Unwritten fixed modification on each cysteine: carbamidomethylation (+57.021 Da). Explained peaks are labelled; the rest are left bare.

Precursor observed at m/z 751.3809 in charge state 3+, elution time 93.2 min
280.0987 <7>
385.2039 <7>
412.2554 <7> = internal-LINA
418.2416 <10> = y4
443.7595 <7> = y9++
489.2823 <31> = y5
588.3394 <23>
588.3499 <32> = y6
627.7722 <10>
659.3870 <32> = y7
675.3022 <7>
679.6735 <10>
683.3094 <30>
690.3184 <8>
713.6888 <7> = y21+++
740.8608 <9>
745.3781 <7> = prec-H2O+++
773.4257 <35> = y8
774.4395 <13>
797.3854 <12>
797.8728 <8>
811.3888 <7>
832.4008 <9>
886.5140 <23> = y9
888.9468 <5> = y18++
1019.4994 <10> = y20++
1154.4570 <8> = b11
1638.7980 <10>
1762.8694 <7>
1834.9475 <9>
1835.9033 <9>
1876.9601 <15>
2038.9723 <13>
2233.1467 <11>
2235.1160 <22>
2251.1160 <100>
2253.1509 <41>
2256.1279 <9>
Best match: ITCTNGTPIDGVLINAVASVGR with an aluminium ion in place of three protons (+23.958 Da); the site is not settled
Certainty: toss-up
Observed mass: 2251.121 Da

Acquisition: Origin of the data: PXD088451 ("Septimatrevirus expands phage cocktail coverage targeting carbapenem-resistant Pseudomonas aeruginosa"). The protease used was trypsin. Measured on timsTOF HT.